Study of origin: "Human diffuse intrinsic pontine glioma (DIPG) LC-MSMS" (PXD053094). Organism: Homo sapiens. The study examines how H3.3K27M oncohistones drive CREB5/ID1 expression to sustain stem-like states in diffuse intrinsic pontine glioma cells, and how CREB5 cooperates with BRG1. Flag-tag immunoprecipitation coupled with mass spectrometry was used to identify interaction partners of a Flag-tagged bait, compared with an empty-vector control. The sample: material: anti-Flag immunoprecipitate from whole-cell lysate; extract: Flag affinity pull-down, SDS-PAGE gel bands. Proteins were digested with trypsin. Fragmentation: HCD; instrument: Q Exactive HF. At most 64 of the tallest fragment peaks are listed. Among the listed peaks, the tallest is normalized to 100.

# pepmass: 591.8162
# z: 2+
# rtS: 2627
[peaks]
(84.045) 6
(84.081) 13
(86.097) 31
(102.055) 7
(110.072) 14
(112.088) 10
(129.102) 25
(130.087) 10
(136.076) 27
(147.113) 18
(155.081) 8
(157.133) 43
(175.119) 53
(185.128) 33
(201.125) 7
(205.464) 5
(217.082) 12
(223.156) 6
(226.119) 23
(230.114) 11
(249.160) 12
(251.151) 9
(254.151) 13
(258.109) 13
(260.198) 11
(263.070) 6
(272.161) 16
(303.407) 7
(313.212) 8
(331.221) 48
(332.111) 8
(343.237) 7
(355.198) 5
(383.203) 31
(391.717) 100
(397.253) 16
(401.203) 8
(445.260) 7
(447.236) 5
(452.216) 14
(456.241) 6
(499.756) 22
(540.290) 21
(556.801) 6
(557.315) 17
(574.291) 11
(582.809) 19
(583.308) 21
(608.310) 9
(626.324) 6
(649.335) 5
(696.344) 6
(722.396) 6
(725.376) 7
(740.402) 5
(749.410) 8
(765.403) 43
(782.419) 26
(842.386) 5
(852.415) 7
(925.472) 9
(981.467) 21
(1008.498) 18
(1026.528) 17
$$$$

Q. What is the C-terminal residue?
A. Arginine, R.

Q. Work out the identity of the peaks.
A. 84.045: immonium E-18 | 86.097: immonium L/I | 102.055: immonium E | 112.088: immonium R-17 | 157.133: a2 | 175.119: y1 | 185.128: b2 | 201.125: internal LS | 217.082: internal SE | 226.119: internal PQ | 254.151: b3-18 | 272.161: b3 | 313.212: y2-18 | 331.221: y2 | 383.203: y6-17^2 | 391.717: y6^2 | 401.203: b4 | 447.236: y7-18^2 | 452.216: internal EPQP | 456.241: y7^2 | 499.756: y8^2 | 540.290: y4-17 | 557.315: y4 | 582.809: precursor-18^2 | 583.308: precursor-17^2 | 608.310: b6-18 | 626.324: b6 | 765.403: y6-17 | 782.419: y6 | 852.415: b8 | 981.467: y8-17 | 1008.498: b9

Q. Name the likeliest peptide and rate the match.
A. ALSEPQPERR
Reliability: 0.99

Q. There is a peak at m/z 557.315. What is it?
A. Ion: y4. m/z: 557.315. Corresponds to the last 4 residues (PERR), charge 1+.